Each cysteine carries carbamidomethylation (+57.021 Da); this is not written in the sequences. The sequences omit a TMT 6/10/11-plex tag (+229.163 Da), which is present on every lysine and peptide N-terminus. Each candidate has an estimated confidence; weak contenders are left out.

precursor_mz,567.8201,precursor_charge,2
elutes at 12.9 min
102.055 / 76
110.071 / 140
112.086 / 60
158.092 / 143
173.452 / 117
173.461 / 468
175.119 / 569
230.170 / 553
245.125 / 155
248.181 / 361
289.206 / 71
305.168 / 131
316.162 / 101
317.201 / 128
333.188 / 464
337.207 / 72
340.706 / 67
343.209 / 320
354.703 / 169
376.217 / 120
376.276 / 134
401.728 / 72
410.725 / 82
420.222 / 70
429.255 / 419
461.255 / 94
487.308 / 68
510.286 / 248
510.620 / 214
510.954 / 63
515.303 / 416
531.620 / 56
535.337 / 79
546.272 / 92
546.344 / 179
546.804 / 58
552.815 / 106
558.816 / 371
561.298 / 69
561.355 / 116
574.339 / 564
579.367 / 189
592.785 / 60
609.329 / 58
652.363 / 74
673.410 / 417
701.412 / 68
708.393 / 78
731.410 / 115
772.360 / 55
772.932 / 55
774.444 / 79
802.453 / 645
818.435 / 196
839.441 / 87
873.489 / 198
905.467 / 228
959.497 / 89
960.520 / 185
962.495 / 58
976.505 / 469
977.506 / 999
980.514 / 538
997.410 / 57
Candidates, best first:
#1 SSGIVEASR 99%
Modified residues: only the fixed ones
Elemental formula: C44[13C]4H84N13[15N]O17
Theoretical neutral mass: 1133.6243 Da
Precursor error: +1.1 ppm
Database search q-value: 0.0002
Protein: RING finger protein 141 (RNF141, Q8WVD5)
Taxon: Homo sapiens
Residues whose order the peaks leave open: none
Annotation: 102.055 -> imm. E, 112.086 -> imm. R-NH3, 158.092 -> y1-NH3, 175.119 -> y1, 230.170 -> tag ion, 245.125 -> y2-NH3, 289.206 -> a1, 316.162 -> y3-NH3, 317.201 -> b1, 333.188 -> y3, 461.255 -> b3, 546.344 -> a4, 558.816 -> parent-H2O²⁺, 561.298 -> y5, 574.339 -> b4, 673.410 -> b5, 731.410 -> y7, 802.453 -> b6, 818.435 -> y8, 873.489 -> b7, 960.520 -> b8

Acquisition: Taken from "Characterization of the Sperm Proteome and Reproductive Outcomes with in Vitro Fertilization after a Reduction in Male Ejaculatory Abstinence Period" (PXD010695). Sample organism: Homo sapiens. Sample details: material: sperm from semen; clinical group: normal. Proteolytic enzyme: trypsin. Instrument and fragmentation method: Orbitrap Fusion, HCD.